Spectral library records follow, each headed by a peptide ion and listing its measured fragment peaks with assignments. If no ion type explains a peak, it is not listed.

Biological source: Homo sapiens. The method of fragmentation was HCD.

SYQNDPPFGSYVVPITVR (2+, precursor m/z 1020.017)
[120.081,5] "immonium F"
[136.075,7] "immonium Y"
[175.119,12] "y1+"
[217.133,3] "PF-CO internal"
[223.107,20] "a2+"
[243.108,7] "QN internal"
[245.128,2] "PF internal"
[251.102,9] "b2+"
[274.186,3] "y2+"
[292.129,5] "YQ internal"
[342.180,6] "PPF internal"
[358.135,15] "QND internal"
[375.234,8] "y3+"
[379.161,6] "b3+"
[399.202,3] "PPFG internal"
[406.171,2] "YQN internal"
[486.234,3] "PPFGS internal"
[493.204,2] "b4+"
[521.201,2] "YQND internal"
[568.346,3] "y5-NH3+"
[585.371,79] "y5+"
[590.218,3] "b5-H2O+"
[591.205,3] "b5-NH3+"
[608.230,6] "b5+"
[649.297,3] "PPFGSY internal"
[667.877,7] "y12++"
[684.439,16] "y6+"
[707.397,3] "y13-H2O++"
[716.402,100] "y13++"
[783.507,9] "y7+"
[946.570,8] "y8+"
[949.402,4] "b8+"
[1006.417,2] "b9+"
[1033.601,8] "y9+"
[1090.624,21] "y10+"
[1237.692,6] "y11+"
[1334.745,20] "y12+"
[1413.793,2] "y13-H2O+"
[1414.787,2] "y13-H2O+ M+1"
[1431.798,49] "y13+"
[1454.657,3] "b13+"
[1546.825,3] "y14+"
[1660.863,2] "y15+"
How sure: almost certain

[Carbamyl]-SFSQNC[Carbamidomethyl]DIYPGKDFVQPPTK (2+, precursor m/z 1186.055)
[120.080,8] "immonium F"
[129.102,3] "y1-H2O+"
[147.112,2] "y1+"
[207.112,2] "FS-CO internal"
[216.097,3] "SQ internal"
[235.107,4] "FS internal"
[248.159,3] "y2+"
[260.102,6] "b2-H2O+"
[275.079,2] "NC[Carbamidomethyl] internal"
[278.113,2] "b2+"
[283.175,3] "PGK internal"
[296.159,4] "PPT internal"
[330.140,3] "SQN internal"
[345.212,13] "y3+"
[347.131,3] "b3-H2O+"
[365.144,4] "b3+"
[390.107,6] "NC[Carbamidomethyl]D internal"
[424.254,8] "y4-H2O+"
[442.264,100] "y4+"
[475.193,3] "b4-H2O+"
[493.201,2] "b4+"
[503.189,4] "NC[Carbamidomethyl]DI internal"
[518.162,3] "QNC[Carbamidomethyl]D internal"
[552.311,5] "y5-H2O+"
[553.297,9] "y5-NH3+"
[570.323,6] "y5+"
[590.221,2] "b5-NH3+"
[607.245,4] "b5+"
[644.337,5] "PGKDFV internal"
[669.388,2] "y6+"
[767.278,4] "b6+"
[816.461,6] "y7+"
[931.489,5] "y8+"
[1116.608,3] "y10+"
[1121.029,2] "y19++"
[1177.532,4] "p-NH3++"
[1213.654,41] "y11+"
[1376.720,16] "y12+"
[1489.801,3] "y13+"
[1604.846,3] "y14+"
[1929.842,2] "b16+"
How sure: almost certain

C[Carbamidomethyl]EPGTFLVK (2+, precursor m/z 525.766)
[120.081,18] "immonium F"
[129.102,17] "y1-H2O+"
[130.086,14] "y1-NH3+"
[133.043,33] "a1+"
[147.113,21] "y1+"
[155.081,5] "PG internal"
[238.119,13] "PGT-H2O internal"
[246.181,10] "y2+"
[249.122,2] "TF internal"
[256.128,16] "PGT internal"
[261.158,2] "FL internal"
[262.085,100] "a2+"
[272.070,7] "b2-H2O+"
[290.080,36] "b2+"
[359.267,6] "y3+"
[362.206,2] "TFL internal"
[372.224,2] "y7-H2O++"
[381.231,22] "y7++"
[403.196,18] "PGTF internal"
[419.227,2] "GTFL internal"
[506.331,6] "y4+"
[516.281,36] "PGTFL internal"
[607.380,2] "y5+"
[615.350,13] "PGTFLV internal"
[664.400,11] "y6+"
[761.454,77] "y7+"
[872.484,4] "y8-H2O+"
How sure: almost certain

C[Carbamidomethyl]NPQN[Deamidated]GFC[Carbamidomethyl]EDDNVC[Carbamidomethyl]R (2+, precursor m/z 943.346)
[133.043,7] "a1+"
[175.118,9] "y1+"
[198.123,8] "PQ-CO internal"
[226.118,42] "PQ internal"
[258.054,9] "b2-NH3+"
[275.081,38] "b2+"
[335.147,8] "y2+"
[341.145,9] "PQN[Deamidated] internal"
[355.105,15] "b3-NH3+"
[372.130,4] "b3+"
[548.258,24] "y4+"
[663.284,7] "y5+"
[778.315,9] "y6+"
[797.308,15] "y13-H2O++"
[797.796,17] "y13-NH3++"
[806.313,100] "y13++"
[934.841,5] "p-NH3++"
[1067.392,9] "y8+"
[1214.439,6] "y9+"
[1271.462,16] "y10+"
[1369.499,5] "y11-NH3+"
[1386.512,78] "y11+"
[1611.601,19] "y13+"
How sure: almost certain

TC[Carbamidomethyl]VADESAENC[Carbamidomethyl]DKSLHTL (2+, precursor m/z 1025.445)
[110.071,32] "immonium H"
[133.043,4] "immonium C(cam)"
[234.091,5] "a2+"
[239.113,13] "HT internal"
[260.105,4] "C[Carbamidomethyl]V internal"
[262.085,100] "b2+"
[338.181,5] "SLH internal"
[352.197,18] "y3-H2O+"
[361.153,49] "b3+"
[370.208,22] "y3+"
[432.190,8] "b4+"
[529.209,4] "b5-H2O+"
[547.215,13] "b5+"
[552.316,4] "y5-H2O+"
[570.322,5] "y5+"
[658.243,6] "b6-H2O+"
[698.420,17] "y6+"
[743.331,4] "y13-H2O++"
[834.339,5] "b8+"
[845.357,4] "y15++"
[894.901,18] "y16++"
[900.380,8] "b16-H2O++"
[909.376,17] "b16++"
[959.906,7] "b17++"
[963.364,5] "b9+"
[973.474,6] "y8+"
[1016.443,14] "p-H2O++"
[1016.938,20] "p-NH3++"
[1087.524,15] "y9+"
[1216.570,5] "y10+"
[1217.562,6] "y10+ M+1"
[1287.594,20] "y11+"
[1374.626,21] "y12+"
[1485.672,5] "y13-H2O+"
[1503.671,5] "y13+"
[1618.692,18] "y14+"
[1680.682,6] "b15+"
[1689.750,12] "y15+"
How sure: almost certain

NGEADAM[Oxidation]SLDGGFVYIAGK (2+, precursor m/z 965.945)
[120.081,18] "immonium F"
[129.102,24] "y1-H2O+"
[130.086,8] "y1-NH3+"
[136.076,11] "immonium Y"
[144.077,7] "a2+"
[147.112,17] "y1+"
[172.071,46] "b2+"
[186.123,11] "y2-H2O+"
[187.070,11] "GE internal"
[201.123,8] "SL internal"
[204.134,51] "y2+"
[230.077,15] "DGG internal"
[258.108,12] "GEA internal"
[263.140,9] "VY internal"
[275.171,100] "y3+"
[283.103,7] "b3-H2O+"
[284.087,18] "b3-NH3+"
[301.113,55] "b3+"
[354.138,7] "b4-H2O+"
[355.123,15] "b4-NH3+"
[372.151,11] "b4+"
[388.254,44] "y4+"
[405.140,7] "ADAM[Oxidation] internal"
[469.164,9] "b5-H2O+"
[470.150,10] "b5-NH3+"
[487.176,10] "b5+"
[540.201,9] "b6-H2O+"
[541.186,11] "b6-NH3+"
[551.318,52] "y5+"
[650.385,16] "y6+"
[797.456,7] "y7+"
[854.472,8] "y8+"
[911.498,31] "y9+"
[1026.523,39] "y10+"
[1139.605,17] "y11+"
[1209.609,6] "y12-NH3+"
[1226.638,39] "y12+"
[1309.676,13] "y13-CH4SO+"
[1373.677,11] "y13+"
[1495.732,6] "y15-CH4SO+"
How sure: almost certain